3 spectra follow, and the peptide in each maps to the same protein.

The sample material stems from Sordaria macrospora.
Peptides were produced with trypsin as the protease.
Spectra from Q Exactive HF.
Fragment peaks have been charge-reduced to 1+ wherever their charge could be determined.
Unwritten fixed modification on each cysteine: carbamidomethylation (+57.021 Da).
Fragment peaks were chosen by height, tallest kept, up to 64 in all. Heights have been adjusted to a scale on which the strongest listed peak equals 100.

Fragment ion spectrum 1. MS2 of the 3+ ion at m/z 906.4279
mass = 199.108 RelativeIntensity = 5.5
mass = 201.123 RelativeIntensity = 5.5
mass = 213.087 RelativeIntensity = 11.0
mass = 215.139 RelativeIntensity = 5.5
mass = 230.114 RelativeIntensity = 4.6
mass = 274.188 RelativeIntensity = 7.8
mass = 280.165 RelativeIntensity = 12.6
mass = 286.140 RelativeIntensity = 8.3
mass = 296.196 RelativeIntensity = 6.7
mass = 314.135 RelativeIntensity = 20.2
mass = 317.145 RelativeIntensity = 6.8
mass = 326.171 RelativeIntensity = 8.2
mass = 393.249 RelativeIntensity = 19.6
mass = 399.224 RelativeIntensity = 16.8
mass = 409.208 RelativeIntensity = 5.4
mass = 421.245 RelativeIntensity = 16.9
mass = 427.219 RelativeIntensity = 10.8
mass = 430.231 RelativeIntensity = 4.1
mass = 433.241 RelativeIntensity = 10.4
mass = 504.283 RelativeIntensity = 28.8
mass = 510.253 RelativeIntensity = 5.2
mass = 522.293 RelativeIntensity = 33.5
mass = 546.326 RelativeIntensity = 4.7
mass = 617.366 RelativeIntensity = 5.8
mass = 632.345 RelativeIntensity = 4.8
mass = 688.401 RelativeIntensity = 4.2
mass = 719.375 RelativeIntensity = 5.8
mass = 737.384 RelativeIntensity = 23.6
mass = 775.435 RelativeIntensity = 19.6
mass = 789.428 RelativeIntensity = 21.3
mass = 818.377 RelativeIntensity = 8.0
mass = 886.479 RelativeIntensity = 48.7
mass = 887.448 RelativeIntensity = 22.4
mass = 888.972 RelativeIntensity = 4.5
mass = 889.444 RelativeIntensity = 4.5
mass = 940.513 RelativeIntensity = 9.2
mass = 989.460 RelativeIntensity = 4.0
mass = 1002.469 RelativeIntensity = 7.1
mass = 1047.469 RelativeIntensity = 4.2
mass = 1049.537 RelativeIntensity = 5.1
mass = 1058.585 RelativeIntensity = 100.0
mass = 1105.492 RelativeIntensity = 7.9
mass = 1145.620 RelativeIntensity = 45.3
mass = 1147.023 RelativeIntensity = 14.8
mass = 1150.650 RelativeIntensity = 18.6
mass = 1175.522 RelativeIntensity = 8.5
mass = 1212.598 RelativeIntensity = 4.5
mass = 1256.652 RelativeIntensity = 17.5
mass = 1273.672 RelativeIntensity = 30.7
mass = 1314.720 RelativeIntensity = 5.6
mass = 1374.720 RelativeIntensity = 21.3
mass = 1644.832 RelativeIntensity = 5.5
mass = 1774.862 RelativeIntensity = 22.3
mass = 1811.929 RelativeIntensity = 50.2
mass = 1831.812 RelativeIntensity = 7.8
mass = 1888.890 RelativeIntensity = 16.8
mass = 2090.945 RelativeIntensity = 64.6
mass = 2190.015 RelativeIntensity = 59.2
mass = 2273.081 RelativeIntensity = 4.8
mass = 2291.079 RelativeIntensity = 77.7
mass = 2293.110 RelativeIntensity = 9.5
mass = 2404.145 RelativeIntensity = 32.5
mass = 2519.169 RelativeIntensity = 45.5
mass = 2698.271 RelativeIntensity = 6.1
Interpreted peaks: 274.19 [y(2)]; 789.43 [y(7)]; 886.48 [y(8)]; 1049.54 [y(9)]; 1212.60 [y(10)]; 1644.83 [y(13)]; 1888.89 [y(15)]; 1002.47 [y(16) 2+]; 2090.95 [y(17)]; 2190.02 [y(18)]; 2291.08 [y(19)]; 2404.15 [y(20)]; 2519.17 [y(21)]; 199.11 [b(2)]; 314.14 [b(3)]; 427.22 [b(4)]; 1831.81 [b(15)]; 409.21 [b(4)-H2O]; 510.25 [b(5)-H2O]; 286.14 [a(3)]; 399.22 [a(4)]; 201.12 [internal TV]; 213.09 [internal PD]; 215.14 [internal LT]; 326.17 [internal PDL]
Leading candidate: TPDLTVSDDERFEYYPPAFAEVR
How sure: 99%

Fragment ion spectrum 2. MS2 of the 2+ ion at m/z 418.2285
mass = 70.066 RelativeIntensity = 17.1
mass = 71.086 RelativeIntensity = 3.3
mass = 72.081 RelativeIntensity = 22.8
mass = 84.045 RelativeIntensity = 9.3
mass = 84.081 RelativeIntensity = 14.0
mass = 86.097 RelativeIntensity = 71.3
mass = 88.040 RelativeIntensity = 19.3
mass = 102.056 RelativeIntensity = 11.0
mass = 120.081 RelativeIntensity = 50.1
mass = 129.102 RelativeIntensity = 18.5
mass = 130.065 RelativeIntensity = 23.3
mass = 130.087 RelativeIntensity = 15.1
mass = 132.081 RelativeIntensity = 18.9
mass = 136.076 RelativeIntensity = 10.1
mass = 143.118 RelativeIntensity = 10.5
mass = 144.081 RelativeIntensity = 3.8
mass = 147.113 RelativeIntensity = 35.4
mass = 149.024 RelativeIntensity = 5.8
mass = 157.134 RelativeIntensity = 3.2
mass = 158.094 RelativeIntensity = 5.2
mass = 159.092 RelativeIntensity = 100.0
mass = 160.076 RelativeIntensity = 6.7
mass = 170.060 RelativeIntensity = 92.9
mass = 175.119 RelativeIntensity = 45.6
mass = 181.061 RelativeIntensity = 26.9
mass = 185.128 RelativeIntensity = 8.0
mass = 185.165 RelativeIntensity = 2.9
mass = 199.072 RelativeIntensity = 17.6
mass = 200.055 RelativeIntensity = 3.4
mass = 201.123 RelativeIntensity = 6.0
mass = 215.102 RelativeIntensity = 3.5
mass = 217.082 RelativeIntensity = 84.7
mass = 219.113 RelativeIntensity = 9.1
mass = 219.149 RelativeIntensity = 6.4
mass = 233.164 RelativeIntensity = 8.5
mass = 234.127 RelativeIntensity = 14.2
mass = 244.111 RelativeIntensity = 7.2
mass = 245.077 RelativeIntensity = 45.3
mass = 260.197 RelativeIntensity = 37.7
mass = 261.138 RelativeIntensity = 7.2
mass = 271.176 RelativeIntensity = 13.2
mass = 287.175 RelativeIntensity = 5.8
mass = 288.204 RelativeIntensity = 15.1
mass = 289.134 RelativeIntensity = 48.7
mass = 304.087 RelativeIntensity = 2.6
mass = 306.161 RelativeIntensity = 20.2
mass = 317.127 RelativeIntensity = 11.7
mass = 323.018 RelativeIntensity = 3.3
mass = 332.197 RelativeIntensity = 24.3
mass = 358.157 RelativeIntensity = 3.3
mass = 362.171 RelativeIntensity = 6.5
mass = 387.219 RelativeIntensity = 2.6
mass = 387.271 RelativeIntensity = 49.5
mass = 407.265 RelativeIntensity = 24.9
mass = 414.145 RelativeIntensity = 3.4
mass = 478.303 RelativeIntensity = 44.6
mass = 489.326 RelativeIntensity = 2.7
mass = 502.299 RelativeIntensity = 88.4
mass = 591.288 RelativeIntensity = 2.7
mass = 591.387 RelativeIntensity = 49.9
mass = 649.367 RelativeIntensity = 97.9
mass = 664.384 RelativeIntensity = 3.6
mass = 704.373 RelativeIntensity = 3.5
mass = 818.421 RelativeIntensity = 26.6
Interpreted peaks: 147.11 [y(1)]; 260.20 [y(2)]; 407.27 [y(3)]; 478.30 [y(4)]; 591.39 [y(5)]; 245.08 [b(2)]; 129.10 [y(1)-H2O]; 130.09 [y(1)-NH3]; 88.04 [a(1)]; 217.08 [a(2)]; 332.20 [internal LAF]; 84.05 [E-H2O immonium]; 84.08 [K-NH3 immonium]; 86.10 [L/I immonium]; 102.06 [E immonium]; 120.08 [F immonium]
Leading candidate: DELAFLK
How sure: 90%

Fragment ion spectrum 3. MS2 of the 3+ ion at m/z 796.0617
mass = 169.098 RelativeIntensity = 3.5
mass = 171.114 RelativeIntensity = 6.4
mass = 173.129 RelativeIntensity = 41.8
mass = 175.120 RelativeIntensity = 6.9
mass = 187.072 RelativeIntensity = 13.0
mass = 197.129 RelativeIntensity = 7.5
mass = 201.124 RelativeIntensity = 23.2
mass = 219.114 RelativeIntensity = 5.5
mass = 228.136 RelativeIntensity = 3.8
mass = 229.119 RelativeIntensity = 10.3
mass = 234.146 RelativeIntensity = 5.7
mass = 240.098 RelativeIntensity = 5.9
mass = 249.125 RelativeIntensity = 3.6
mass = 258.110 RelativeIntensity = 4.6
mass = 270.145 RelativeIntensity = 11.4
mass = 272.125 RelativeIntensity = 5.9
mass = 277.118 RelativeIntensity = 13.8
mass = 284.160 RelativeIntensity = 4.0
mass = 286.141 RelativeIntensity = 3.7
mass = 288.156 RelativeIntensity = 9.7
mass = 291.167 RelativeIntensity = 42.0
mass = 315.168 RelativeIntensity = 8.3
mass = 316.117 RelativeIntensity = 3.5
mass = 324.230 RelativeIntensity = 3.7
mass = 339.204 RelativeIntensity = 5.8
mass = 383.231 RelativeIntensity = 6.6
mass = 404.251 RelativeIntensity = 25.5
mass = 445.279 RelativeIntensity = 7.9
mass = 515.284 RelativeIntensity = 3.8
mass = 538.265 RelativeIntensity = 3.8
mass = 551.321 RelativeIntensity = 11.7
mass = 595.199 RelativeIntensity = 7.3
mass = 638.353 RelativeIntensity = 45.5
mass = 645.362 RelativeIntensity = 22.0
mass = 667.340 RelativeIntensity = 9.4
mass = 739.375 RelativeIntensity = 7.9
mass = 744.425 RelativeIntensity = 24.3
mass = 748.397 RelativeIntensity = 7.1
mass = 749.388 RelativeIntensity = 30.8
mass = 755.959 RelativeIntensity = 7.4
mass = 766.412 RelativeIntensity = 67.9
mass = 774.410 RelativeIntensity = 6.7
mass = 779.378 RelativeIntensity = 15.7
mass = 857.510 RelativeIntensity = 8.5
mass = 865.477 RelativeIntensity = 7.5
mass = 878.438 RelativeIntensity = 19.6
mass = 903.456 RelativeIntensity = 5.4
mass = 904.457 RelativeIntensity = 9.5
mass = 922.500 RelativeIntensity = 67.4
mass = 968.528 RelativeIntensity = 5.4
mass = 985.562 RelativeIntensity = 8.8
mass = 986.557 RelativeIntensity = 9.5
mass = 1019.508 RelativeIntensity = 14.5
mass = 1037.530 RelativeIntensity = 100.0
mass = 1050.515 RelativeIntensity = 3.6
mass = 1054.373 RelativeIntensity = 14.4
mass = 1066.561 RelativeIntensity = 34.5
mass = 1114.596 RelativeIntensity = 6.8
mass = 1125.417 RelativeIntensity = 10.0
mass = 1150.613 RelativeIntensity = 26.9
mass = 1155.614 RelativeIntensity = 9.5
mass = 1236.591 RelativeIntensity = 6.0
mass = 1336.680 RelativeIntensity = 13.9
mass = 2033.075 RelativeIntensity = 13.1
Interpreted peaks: 234.15 [y(2)]; 291.17 [y(3)]; 404.25 [y(4)]; 551.32 [y(5)]; 638.35 [y(6)]; 766.41 [y(7)]; 865.48 [y(8)]; 922.50 [y(9)]; 1037.53 [y(10)]; 1150.61 [y(11)]; 1336.68 [y(13)]; 201.12 [b(2)]; 288.16 [b(3)]; 515.28 [b(5)]; 1050.52 [b(10)]; 748.40 [y(7)-H2O]; 749.39 [y(7)-NH3]; 270.15 [b(3)-H2O]; 383.23 [b(4)-H2O]; 903.46 [b(9)-H2O]; 173.13 [a(2)]; 171.11 [internal IG]; 187.07 [internal EG]; 219.11 [internal AF]; 228.14 [internal LN]; 229.12 [internal ID]; 249.13 [internal FE-CO]; 272.13 [internal DGV]; 277.12 [internal FE]; 286.14 [internal IDG]; 315.17 [internal SLN]; 316.12 [internal EGE]
Leading candidate: SISLNSTAFEGEIDGVQSFIGSK
How sure: 99%

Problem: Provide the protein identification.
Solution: Calcium-transporting ATPase (SMACR_03383, A0A8S8ZPZ8).

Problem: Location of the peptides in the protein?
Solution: SISLNSTAFEGEIDGVQSFIGSK (701-723), TPDLTVSDDERFEYYPPAFAEVR (1253-1275), DELAFLK (1276-1282).

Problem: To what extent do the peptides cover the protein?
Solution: The peptides include 53 of the 1453 residues of the protein (4%).